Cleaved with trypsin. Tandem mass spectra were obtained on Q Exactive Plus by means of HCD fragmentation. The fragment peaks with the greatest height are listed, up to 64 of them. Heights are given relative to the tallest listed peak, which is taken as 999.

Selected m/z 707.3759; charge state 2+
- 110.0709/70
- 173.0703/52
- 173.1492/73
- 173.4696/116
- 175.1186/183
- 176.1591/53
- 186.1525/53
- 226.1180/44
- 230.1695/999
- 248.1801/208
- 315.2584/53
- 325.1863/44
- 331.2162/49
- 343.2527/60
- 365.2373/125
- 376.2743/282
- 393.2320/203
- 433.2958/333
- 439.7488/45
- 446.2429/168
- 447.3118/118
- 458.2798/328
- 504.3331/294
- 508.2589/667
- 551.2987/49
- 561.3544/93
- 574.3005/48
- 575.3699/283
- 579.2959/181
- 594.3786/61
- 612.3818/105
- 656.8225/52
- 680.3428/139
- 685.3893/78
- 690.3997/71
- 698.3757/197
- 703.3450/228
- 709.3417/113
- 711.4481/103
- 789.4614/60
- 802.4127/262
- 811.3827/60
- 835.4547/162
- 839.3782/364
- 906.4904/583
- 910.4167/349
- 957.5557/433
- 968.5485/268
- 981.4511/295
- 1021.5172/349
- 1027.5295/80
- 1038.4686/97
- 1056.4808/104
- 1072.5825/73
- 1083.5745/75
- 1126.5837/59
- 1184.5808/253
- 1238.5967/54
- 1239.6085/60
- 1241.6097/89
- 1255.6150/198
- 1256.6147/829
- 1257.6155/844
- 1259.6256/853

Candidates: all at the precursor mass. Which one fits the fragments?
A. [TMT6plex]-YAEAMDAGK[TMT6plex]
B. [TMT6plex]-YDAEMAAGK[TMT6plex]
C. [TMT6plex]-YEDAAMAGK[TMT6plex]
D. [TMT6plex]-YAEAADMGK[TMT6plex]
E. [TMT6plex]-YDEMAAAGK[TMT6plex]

Candidate B.

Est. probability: 99%
Peaks accounted for: 230.17 (cleaved tag); 365.24 (a1); 376.27 (y1); 393.23 (b1); 433.30 (y2); 504.33 (y3); 508.26 (b2); 551.30 (a3); 575.37 (y4); 579.30 (b3); 698.38 (precursor-H2O++); 811.38 (a5); 835.45 (y6); 839.38 (b5); 906.49 (y7); 910.42 (b6); 981.45 (b7); 1021.52 (y8); 1038.47 (b8)
Likely also present: [TMT6plex]-IDPAVEGGAK[TMT6plex], charge 2, m/z 707.92; its peaks: 447.31 (y2); 458.28 (b2); 561.35 (y4); 690.40 (y5); 789.46 (y6); 957.56 (y8); 1072.58 (y9)